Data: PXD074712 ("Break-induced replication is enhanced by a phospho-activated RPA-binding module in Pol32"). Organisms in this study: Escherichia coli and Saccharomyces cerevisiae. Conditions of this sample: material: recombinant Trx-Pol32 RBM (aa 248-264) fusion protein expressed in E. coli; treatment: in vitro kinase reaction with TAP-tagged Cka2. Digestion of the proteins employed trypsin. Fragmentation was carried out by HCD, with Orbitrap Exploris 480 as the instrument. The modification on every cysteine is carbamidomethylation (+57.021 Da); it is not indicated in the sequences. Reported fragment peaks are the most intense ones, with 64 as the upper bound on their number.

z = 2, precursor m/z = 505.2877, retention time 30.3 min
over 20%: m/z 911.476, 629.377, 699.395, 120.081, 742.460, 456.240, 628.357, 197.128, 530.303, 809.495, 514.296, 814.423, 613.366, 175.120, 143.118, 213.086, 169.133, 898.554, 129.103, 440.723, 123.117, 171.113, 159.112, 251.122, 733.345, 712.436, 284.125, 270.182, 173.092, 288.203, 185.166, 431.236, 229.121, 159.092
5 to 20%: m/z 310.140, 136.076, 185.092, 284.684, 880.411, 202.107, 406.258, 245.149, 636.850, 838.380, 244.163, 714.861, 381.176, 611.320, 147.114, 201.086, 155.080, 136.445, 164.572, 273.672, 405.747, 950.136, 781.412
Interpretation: AEPVVPELR [probable]
Share of listed intensity explained: 15% | Cleavages seen: 6 of 8 | Species: Escherichia coli | Residues the ladder does not order: A1-E2, P6-E7
Assignments: 175.120 y1 +R; 288.203 y2 +L; 514.296 y4 +PE; 613.366 y5 +V; 712.436 y6 +V; 809.495 y7 +P; 201.086 b2 +AE; 173.092 a2